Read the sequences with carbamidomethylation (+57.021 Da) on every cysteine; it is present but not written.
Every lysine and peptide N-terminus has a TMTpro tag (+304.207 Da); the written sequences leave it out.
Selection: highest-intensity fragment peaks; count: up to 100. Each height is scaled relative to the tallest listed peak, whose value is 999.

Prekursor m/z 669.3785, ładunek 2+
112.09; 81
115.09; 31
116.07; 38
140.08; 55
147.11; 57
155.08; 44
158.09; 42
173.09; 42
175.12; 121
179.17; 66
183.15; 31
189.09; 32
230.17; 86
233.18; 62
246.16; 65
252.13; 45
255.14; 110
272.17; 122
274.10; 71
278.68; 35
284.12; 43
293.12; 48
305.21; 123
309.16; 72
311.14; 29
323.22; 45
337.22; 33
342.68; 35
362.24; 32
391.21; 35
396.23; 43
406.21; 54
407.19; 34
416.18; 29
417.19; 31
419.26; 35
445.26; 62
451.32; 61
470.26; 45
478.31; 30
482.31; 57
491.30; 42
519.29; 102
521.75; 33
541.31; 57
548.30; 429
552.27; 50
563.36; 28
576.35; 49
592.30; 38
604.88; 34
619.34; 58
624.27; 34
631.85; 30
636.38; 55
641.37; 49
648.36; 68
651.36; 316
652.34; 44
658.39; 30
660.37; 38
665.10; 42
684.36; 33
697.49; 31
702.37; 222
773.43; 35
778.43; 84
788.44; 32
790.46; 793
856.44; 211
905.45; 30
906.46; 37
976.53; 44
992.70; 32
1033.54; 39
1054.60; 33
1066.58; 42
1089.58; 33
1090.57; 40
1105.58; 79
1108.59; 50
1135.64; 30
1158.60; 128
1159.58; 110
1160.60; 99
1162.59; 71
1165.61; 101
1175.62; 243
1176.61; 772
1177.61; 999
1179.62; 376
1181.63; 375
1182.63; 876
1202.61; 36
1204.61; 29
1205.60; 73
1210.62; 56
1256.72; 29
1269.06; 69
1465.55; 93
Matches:
1. GGEPGPGPLPR, probability 99%
Formula: C53[13C]7H97N15[15N]2O17
Mass error: +0.0 ppm
Bonds covered: 7 of 10
Protein's organism: Homo sapiens
Precursor neutral mass: 1336.742 Da
Peak identities: immonium R-17 at 112.09, y1-17 at 158.09, y1 at 175.12, int(PGP) at 252.13, y2-17 at 255.14, y2 at 272.17, int(GEP) at 284.12, cleaved tag at 305.21, int(PGPG) at 309.16, b1 at 362.24, int(PGPGP) at 406.21, b2 at 419.26, y4 at 482.31, int(PGPGPL) at 519.29, b3 at 548.30, y6 at 636.38, precursor-18^2 at 660.37, b5-18 at 684.36, b5 at 702.37, y8-17 at 773.43, y8 at 790.46, b7 at 856.44, y10 at 976.53, b9 at 1066.58

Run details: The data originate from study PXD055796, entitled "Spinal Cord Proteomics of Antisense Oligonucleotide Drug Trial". Species sampled: Homo sapiens. Experimental condition: run type: fraction series; material: spinal cord tissue; extract: high-pH reversed-phase peptide fraction; fraction: 58. For digestion, trypsin was used. Acquisition details: instrument Orbitrap Astral, fragmentation HCD.